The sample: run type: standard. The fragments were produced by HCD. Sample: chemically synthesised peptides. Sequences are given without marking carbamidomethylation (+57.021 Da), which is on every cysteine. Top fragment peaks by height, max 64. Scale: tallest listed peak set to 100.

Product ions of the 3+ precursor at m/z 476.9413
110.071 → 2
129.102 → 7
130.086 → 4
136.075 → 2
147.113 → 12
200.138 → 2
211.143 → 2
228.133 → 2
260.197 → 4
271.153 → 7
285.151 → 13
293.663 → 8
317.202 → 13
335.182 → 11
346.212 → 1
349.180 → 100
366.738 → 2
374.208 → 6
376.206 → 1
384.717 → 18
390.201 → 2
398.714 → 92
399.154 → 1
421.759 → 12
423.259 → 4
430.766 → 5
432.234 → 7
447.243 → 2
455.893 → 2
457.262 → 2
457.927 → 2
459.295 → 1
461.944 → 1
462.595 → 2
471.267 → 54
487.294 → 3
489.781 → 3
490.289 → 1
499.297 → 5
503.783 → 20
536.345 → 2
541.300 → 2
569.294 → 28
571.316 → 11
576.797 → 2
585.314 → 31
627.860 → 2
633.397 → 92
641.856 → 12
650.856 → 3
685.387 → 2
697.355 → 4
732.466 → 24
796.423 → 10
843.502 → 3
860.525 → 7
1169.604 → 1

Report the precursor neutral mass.
Neutral mass = 3 × (m/z − 1.00728) = 1427.802 Da.

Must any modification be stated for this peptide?
No modifications to list.

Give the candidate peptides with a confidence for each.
{"RFQHQVPLYLK": "99%"}

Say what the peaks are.
110.071	imm H
129.102	y1-H2O
130.086	y1-NH3
136.075	imm Y
147.113	y1
200.138	internal QV-CO
211.143	internal PL
228.133	internal QV
260.197	y2
285.151	b4(2+)
317.202	y5(2+)
349.180	b5(2+)
366.738	y6(2+)
374.208	internal PLY
390.201	b6-NH3(2+)
398.714	b6(2+)
423.259	y3
430.766	y7(2+)
432.234	b3
447.243	b7(2+)
471.267	parent-NH3(3+)
487.294	internal PLYL
499.297	y8(2+)
503.783	b8(2+)
536.345	y4
541.300	a4
569.294	b4
576.797	b9-NH3(2+)
585.314	b9(2+)
633.397	y5
641.856	b10(2+)
697.355	b5
732.466	y6
796.423	b6
843.502	y7-NH3
860.525	y7